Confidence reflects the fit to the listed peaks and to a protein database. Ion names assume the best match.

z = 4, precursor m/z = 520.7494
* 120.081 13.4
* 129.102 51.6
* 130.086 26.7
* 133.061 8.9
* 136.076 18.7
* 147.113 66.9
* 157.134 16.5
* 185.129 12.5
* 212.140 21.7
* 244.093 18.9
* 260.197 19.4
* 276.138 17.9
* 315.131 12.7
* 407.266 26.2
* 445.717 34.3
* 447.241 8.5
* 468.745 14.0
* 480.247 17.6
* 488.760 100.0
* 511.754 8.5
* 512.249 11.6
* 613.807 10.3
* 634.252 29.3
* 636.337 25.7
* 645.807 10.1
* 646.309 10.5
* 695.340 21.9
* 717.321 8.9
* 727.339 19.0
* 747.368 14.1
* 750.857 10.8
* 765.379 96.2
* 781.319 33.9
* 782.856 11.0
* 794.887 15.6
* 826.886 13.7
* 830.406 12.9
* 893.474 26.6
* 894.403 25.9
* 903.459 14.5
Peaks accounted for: none
Candidate sequences: no reliable match
Observed mass: 2078.968 Da

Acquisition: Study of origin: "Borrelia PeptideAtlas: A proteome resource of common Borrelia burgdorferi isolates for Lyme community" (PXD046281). This sample is of Borreliella burgdorferi origin. Proteome resource for common Borrelia burgdorferi isolates, built from total proteome, secretome and membrane proteome datasets of laboratory and infective isolates grown under different conditions. These runs cover B31 in stationary phase, surface-biotinylated membrane proteome of B31-5A4, and a high pH fractionated total proteome of B31-5A4. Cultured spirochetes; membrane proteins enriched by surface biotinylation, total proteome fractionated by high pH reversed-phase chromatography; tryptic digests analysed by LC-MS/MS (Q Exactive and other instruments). The sample: run type: fraction series; strain: B31-5A4; extract: total proteome, high pH reversed-phase fractionation; fraction: fraction 10.